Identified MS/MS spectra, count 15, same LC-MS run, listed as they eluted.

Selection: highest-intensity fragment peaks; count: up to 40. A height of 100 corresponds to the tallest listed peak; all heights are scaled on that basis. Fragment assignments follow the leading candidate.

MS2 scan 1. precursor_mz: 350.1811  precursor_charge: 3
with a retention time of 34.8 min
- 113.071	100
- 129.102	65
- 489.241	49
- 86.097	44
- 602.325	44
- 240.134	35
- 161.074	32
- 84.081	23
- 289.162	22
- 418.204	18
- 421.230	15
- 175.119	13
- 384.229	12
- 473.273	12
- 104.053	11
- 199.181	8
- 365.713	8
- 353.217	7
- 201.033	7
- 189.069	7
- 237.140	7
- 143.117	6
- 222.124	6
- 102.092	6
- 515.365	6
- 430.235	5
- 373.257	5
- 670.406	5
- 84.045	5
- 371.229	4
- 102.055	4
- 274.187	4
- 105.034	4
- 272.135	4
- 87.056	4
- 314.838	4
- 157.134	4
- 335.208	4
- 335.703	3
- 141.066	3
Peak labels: 175.119 y1, 289.162 y2, 418.204 y3, 489.241 y4, 602.325 y5, 365.713 y6^2, 430.235 y7^2, 189.069 b2, 272.135 y2-17, 421.230 y7-18^2, 161.074 a2, 353.217 internal EKI-18, 371.229 internal EKI, 84.045 E-18 immonium, 84.081 K-17 immonium, 86.097 L/I immonium, 87.056 N immonium, 102.055 E immonium, 104.053 M immonium
Proposed peptide: GMEKIAENR at M+1
Estimated confidence: 0.99
Mods: none
Share of listed intensity explained: 51%
Bonds covered: 7 of 8
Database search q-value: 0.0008

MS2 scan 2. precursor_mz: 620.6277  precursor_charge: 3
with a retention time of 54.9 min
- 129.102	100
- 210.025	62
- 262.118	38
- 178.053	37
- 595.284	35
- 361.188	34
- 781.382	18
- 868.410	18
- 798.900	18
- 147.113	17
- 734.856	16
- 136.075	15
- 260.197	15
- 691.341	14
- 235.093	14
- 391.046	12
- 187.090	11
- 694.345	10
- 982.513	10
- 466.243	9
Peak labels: 466.243 y3, 595.284 y4, 694.345 y5, 781.382 y6, 868.410 y7, 734.856 y12^2, 798.900 y13^2, 187.090 b3-18^2, 235.093 a2, 136.075 Y immonium
Proposed peptide: MMKEVEDKSSVEYQR at M+1
Estimated confidence: 0.99
Mods: none
Share of listed intensity explained: 33%
Bonds covered: 7 of 14
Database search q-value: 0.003

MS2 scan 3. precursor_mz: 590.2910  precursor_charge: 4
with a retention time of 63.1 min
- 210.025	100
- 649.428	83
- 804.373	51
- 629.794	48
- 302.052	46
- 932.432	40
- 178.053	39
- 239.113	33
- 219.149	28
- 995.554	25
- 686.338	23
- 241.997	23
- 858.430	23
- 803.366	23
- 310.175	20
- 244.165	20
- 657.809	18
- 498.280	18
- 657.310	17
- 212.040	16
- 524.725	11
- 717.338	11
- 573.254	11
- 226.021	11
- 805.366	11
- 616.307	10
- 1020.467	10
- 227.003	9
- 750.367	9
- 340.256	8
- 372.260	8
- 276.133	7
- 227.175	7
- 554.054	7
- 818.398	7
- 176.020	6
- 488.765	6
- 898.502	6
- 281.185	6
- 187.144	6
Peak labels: 244.165 y2, 372.260 y3, 858.430 y7, 239.113 b2, 524.725 b10^2, 573.254 b11^2, 629.794 b12^2, 686.338 b13^2, 750.367 b14^2
Proposed peptide: THGSGSSYRDPLLQNQEDKPK at M+1
Estimated confidence: 0.85
Competing matches: another sequence or form (0.15)
Mods: none
Share of listed intensity explained: 22%
Bonds covered: 8 of 20
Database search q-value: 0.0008

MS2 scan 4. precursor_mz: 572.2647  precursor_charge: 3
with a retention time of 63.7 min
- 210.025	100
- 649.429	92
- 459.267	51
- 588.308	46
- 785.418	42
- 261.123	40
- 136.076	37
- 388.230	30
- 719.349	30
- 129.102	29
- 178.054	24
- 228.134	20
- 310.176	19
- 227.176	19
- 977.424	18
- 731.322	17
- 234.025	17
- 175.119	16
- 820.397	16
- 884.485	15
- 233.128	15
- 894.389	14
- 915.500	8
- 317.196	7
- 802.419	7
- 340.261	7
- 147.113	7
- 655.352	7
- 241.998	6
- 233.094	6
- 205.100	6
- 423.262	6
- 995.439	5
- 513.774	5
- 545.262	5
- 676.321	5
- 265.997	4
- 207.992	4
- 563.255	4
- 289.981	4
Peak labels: 175.119 y1, 317.196 y3, 388.230 y4, 459.267 y5, 588.308 y6, 719.349 y7, 820.397 y8, 545.262 b5, 731.322 b7, 894.389 b8, 995.439 b9, 977.424 b9-18, 136.076 Y immonium
Proposed peptide: KTDAEEGYTMEAAAAR at M+1
Estimated confidence: 0.99
Mods: none
Share of listed intensity explained: 36%
Bonds covered: 9 of 15
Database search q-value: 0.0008

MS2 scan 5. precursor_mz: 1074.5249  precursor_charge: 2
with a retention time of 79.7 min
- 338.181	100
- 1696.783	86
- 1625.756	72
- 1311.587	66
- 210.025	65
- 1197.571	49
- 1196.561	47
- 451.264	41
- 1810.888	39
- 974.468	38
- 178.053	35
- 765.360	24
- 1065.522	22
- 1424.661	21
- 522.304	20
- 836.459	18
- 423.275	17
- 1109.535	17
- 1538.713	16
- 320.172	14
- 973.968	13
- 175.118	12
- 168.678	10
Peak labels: 175.118 y1, 765.360 y6, 1109.535 y10, 1196.561 y11, 1311.587 y12, 1424.661 y13, 1538.713 y14, 1625.756 y15, 1696.783 y16, 973.968 y18^2, 338.181 b3, 451.264 b4, 522.304 b5, 836.459 b8, 320.172 b3-18, 423.275 a4, 1065.522 precursor-17^2, 974.468 y18^2+i, 1197.571 y11+i
Proposed peptide: LSHLASNIDSGSSIQTTEMR at M+1
Estimated confidence: 0.99
Mods: none
Share of listed intensity explained: 82%
Bonds covered: 11 of 19
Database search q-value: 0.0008

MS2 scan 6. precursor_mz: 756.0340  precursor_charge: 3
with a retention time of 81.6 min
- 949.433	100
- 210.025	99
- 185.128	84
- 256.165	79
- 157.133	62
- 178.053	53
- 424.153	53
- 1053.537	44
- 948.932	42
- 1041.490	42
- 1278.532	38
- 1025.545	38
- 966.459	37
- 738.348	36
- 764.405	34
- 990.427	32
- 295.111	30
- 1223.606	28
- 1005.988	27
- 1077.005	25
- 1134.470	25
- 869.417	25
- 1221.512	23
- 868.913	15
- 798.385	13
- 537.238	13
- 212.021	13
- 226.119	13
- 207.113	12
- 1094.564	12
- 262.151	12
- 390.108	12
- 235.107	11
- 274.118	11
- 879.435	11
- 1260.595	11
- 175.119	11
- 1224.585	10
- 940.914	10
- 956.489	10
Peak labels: 175.119 y1, 262.151 y2, 764.405 y6, 879.435 y7, 966.459 y8, 1094.564 y9, 1223.606 y10, 868.913 y15^2, 948.932 y16^2, 185.128 b2, 256.165 b3, 949.433 y8-17, 157.133 a2, 390.108 internal C[+57.0215]ND, 869.417 y15^2+i
Proposed peptide: IAAIC[+57.0215]NDANVEKSDQQFVSR at M+1
Estimated confidence: 0.90
Mods: carbamidomethylation on C5
Share of listed intensity explained: 45%
Bonds covered: 11 of 19

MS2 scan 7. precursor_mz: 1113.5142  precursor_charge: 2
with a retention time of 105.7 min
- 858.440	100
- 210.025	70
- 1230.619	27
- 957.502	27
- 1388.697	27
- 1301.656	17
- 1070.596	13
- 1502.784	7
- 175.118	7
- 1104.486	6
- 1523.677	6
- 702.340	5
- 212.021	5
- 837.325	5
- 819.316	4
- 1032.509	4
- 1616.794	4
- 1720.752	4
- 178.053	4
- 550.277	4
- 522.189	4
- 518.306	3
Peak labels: 175.118 y1, 518.306 y5, 858.440 y8, 957.502 y9, 1070.596 y10, 1230.619 y11, 1301.656 y12, 1388.697 y13, 1616.794 y15, 522.189 b5, 837.325 b8, 819.316 b8-18, 1104.486 precursor-17^2
Proposed peptide: GSDDFSDLSAC[+57.0215]IVPNESAGKR at M+1
Estimated confidence: 0.99
Mods: carbamidomethylation on C11
Share of listed intensity explained: 69%
Bonds covered: 10 of 20
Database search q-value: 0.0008

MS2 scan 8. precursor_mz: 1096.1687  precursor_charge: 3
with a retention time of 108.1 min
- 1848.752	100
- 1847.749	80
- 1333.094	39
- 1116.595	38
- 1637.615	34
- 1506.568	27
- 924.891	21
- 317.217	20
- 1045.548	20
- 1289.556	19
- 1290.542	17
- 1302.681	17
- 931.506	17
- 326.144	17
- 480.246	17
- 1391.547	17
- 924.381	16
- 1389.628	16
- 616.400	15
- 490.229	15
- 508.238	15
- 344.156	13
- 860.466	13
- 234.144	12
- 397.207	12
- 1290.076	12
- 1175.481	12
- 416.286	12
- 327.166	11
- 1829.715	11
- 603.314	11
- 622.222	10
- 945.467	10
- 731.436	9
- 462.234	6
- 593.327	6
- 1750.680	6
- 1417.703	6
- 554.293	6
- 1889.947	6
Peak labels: 317.217 y3, 416.286 y4, 616.400 y6, 731.436 y7, 860.466 y8, 931.506 y9, 1045.548 y10, 1116.595 y11, 1302.681 y13, 1417.703 y14, 1889.947 y18, 945.467 y18^2, 1289.556 y25^2, 1333.094 y26^2, 1389.628 y27^2, 508.238 b5, 327.166 b4-18, 490.229 b5-18, 603.314 b6-18, 480.246 a5
Proposed peptide: LGSSYLSGDDDNGDTKQDDSVANAEDSLVVAK at M+1
Estimated confidence: 0.90
Mods: none
Share of listed intensity explained: 43%
Bonds covered: 14 of 31
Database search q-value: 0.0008

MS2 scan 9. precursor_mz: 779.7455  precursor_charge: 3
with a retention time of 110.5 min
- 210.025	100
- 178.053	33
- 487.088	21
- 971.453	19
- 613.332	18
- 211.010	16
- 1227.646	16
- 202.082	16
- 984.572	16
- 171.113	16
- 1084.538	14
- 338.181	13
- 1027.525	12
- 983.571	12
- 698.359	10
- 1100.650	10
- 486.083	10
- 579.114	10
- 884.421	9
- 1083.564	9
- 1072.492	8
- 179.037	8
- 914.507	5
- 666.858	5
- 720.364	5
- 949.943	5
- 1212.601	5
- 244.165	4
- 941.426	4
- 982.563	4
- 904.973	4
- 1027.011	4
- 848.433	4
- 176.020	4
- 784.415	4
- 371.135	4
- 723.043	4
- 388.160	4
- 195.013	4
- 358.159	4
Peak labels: 698.359 y6, 884.421 y8, 971.453 y9, 1084.538 y10, 1212.601 y11, 720.364 y13^2, 784.415 y14^2, 848.433 y15^2, 904.973 y16^2, 1027.011 y18^2, 1083.564 y19^2, 171.113 b2, 358.159 internal IDE
Proposed peptide: AVIDELQKNLQLSGEHVEASR at M+1
Estimated confidence: 0.99
Mods: none
Share of listed intensity explained: 23%
Bonds covered: 11 of 20
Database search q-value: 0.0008

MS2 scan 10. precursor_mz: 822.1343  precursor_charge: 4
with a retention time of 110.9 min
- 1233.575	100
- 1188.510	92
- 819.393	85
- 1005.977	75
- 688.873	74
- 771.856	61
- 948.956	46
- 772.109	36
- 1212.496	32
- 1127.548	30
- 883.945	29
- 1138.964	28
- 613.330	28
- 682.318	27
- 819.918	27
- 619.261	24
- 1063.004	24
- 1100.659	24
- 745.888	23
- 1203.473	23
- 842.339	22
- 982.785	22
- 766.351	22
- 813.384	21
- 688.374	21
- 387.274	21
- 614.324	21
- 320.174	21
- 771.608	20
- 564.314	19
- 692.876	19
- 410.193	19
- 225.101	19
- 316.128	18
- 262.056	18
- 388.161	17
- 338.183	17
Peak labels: 387.274 y3, 564.314 y10^2, 688.374 y12^2, 745.888 y13^2, 883.945 y15^2, 1005.977 y17^2, 982.785 y26^3, 771.608 y27^4, 338.183 b3, 682.318 b7, 410.193 b8^2, 320.174 b3-18, 688.873 y12^2+i, 771.856 y27^4+i, 772.109 y27^4+2i
Proposed peptide: LSHADSAHPDELDEEFDTFPTSRPSDIVR at M+2
Estimated confidence: 0.90
Mods: none
Share of listed intensity explained: 40%
Bonds covered: 10 of 28
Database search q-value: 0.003

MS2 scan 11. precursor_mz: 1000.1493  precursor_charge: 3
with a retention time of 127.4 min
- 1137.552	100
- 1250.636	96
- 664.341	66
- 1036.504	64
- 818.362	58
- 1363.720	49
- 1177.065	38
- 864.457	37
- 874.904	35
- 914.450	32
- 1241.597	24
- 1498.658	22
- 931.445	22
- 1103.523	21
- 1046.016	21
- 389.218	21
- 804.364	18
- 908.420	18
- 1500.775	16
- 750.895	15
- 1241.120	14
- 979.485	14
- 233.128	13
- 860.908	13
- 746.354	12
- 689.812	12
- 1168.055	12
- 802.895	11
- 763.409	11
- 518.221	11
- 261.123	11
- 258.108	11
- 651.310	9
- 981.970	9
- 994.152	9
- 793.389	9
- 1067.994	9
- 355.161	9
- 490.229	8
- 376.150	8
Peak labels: 664.341 y6, 763.409 y7, 864.457 y8, 979.485 y9, 1036.504 y10, 1137.552 y11, 1250.636 y12, 1363.720 y13, 1500.775 y14, 750.895 y14^2, 1046.016 y21^2, 1103.523 y22^2, 1177.065 y23^2, 1241.120 y24^2, 914.450 y26^3, 258.108 b3, 355.161 b4, 518.221 b5, 793.389 b7, 908.420 b8, 1498.658 b15, 818.362 b16^2, 874.904 b17^2, 931.445 b18^2, 981.970 b19^2, 1067.994 b21^2, 1168.055 b23^2, 490.229 a5, 994.152 precursor-18^3, 233.128 internal PY-28, 261.123 internal PY, 376.150 internal DPY, 389.218 internal PYK, 651.310 internal PYKFD
Proposed peptide: AADPYKFDGGNSAGFHLLTGDTVPASFSR
Estimated confidence: 0.99
Mods: none
Share of listed intensity explained: 91%
Bonds covered: 15 of 28
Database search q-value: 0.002
Peptide ends: one end was not made by the enzyme

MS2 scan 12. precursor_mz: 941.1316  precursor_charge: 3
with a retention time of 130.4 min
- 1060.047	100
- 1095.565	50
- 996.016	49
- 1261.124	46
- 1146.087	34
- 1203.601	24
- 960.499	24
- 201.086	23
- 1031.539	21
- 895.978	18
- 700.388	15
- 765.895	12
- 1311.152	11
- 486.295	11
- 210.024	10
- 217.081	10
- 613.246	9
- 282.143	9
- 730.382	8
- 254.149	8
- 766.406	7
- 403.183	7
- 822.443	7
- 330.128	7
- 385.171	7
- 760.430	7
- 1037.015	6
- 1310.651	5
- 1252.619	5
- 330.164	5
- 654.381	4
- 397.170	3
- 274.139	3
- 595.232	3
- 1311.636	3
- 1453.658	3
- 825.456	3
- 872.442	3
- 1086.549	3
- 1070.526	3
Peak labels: 760.430 y8, 730.382 y14^2, 765.895 y15^2, 822.443 y16^2, 895.978 y17^2, 960.499 y18^2, 996.016 y19^2, 1060.047 y21^2, 1095.565 y22^2, 1146.087 y23^2, 1203.601 y24^2, 1261.124 y25^2, 1310.651 y26^2, 201.086 b2, 1086.549 y22-18^2, 282.143 b3-18, 397.170 b4-18, 613.246 b6-18, 217.081 internal DT, 330.128 internal VDD, 1311.152 y26^2+i
Proposed peptide: EAVDDTAGAAEFIASNNLRDTAAIASAR at M+1
Estimated confidence: 0.99
Mods: none
Share of listed intensity explained: 78%
Bonds covered: 13 of 27
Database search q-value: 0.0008

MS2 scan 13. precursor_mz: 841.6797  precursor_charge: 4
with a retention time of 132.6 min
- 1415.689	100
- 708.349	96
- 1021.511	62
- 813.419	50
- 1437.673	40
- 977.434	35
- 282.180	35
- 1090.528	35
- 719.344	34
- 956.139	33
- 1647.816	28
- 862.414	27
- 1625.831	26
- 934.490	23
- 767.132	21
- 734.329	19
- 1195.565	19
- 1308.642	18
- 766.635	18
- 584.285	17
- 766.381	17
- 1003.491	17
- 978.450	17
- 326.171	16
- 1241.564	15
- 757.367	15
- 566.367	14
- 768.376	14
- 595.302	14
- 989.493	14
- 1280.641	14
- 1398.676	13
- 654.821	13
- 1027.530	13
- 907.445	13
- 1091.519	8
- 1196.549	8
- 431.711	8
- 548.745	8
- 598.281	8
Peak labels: 734.329 y6, 862.414 y7, 431.711 y7^2, 977.434 y8, 1090.528 y9, 595.302 y10^2, 1415.689 y12, 708.349 y12^2, 1625.831 y14, 813.419 y14^2, 934.490 y16^2, 1027.530 y18^2, 956.139 y25^3, 1021.511 y27^3, 766.381 y27^4, 1308.642 b12, 654.821 b12^2, 1398.676 y12-17, 282.180 b3-18, 1280.641 a12, 326.171 internal PEV, 766.635 y27^4+i
Proposed peptide: VSIPVFC[+57.0215]GPVHDSVIEPLPEVLDKNNEMAR at M+2
Estimated confidence: 0.90
Mods: carbamidomethylation on C7
Share of listed intensity explained: 69%
Bonds covered: 11 of 29
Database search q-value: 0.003

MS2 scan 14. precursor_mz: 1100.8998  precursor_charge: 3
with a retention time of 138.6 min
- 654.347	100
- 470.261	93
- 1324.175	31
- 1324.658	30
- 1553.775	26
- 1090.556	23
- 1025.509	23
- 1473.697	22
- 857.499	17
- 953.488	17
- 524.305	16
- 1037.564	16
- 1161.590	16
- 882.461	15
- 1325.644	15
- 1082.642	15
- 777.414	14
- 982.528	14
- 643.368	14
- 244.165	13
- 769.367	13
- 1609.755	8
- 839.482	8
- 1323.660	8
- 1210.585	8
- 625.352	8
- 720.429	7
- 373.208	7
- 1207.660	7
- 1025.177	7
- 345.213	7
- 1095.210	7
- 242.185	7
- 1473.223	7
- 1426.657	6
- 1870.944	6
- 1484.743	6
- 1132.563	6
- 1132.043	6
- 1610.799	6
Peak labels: 373.208 y3, 470.261 y4, 654.347 y6, 769.367 y7, 882.461 y8, 953.488 y9, 1090.556 y10, 1161.590 y11, 1324.658 y12, 1553.775 y14, 1132.043 y20^2, 1473.223 y26^2, 777.414 b7, 1037.564 b9, 1207.660 b11, 1323.660 b23^2, 242.185 internal LK
Proposed peptide: LLKGSYDFLGLNYYVTQYAHALDPSPPEK at M+1
Estimated confidence: 0.95
Mods: none
Share of listed intensity explained: 60%
Bonds covered: 14 of 28
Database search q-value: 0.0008

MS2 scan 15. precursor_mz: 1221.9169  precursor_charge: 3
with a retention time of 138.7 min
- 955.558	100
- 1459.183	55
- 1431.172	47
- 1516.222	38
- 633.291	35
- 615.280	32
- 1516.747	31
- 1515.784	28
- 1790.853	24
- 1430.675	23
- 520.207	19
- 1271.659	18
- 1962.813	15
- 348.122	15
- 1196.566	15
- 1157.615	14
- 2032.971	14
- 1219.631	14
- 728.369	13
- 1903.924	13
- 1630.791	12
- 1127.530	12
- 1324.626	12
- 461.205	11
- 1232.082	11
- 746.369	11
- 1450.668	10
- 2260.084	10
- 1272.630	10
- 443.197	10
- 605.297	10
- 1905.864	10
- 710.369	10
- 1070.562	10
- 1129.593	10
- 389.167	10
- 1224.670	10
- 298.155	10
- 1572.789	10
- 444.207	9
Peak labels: 955.558 y9, 1157.615 y11, 1271.659 y12, 1515.784 y14, 1790.853 y16, 1903.924 y17, 2032.971 y18, 2260.084 y20, 1324.626 y23^2, 1430.675 y25^2, 1459.183 y26^2, 389.167 b4, 520.207 b5, 633.291 b6, 746.369 b7, 1450.668 y26-17^2, 615.280 b6-18, 728.369 b7-18, 605.297 a6, 348.122 internal SEM, 461.205 internal SEML, 1431.172 y25^2+i
Proposed peptide: ATSEMLIGPDWAMNLEIC[+57.0215]DMLNSDPAQAKDVVK at M+1
Estimated confidence: 0.85
Competing matches: another sequence or form (0.15)
Mods: carbamidomethylation on C18
Share of listed intensity explained: 68%
Bonds covered: 14 of 32
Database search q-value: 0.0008

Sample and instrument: Organism(s): Arabidopsis thaliana. Flower buds lysed in Tris/NaCl/Triton buffer; anti-GFP (or anti-HA control) magnetic microbead IP on MACS columns; on-bead elution, trypsin digestion; nanoLC-MS/MS on EASY-nLC 1000 with Q Exactive Plus. Sample details: strain: Col-0; material: flower buds. Digestion was done with trypsin.